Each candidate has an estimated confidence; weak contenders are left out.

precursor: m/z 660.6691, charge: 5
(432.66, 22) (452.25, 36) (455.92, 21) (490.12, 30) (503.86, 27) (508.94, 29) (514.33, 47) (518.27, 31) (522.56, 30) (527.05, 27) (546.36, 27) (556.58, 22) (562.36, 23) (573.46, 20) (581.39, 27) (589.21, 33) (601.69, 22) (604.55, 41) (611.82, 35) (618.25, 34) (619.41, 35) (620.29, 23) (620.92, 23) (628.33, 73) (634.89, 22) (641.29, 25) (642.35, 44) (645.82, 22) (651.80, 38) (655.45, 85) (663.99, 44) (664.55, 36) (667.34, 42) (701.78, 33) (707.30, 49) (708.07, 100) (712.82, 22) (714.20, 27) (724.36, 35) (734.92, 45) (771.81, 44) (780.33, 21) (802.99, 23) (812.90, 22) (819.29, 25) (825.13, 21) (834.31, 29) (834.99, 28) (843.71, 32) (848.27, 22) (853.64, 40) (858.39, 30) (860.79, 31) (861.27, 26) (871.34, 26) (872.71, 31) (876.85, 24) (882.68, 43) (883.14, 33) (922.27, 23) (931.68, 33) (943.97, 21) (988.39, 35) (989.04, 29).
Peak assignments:
882.68: y26 3+
667.34: y6
853.64: y25 3+
988.39: y19 2+
843.71: y16 2+
527.05: b6
943.97: b20 2+
Ranked matches:
#1 HGSTSGQSSSSGQHDSSSGQSSSYGQHESASHH [85%]
Mods: none; Molecular formula: C127H187N47O58; Calculated monoisotopic mass: 3298.3128 Da; Precursor error: -1.1 ppm; Share of listed intensity explained: 11%; Cleavages seen: 7 of 32; Protein's organism: Homo sapiens; Neutral mass: 3298.309 Da; Peptide ends: one end was not made by the enzyme; Residues the ladder does not order: H1-G6, S9-H14, D15-S17, S18-Q20, S21-H27, E28-H33

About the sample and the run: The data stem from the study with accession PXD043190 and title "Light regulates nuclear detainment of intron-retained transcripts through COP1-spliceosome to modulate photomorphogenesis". The biological material was derived from Arabidopsis thaliana. The protein sample was treated with trypsin for digestion. Fragment spectra were generated by HCD and measured on Orbitrap Fusion. MS2 resolution: low (0.5 m/z tolerance).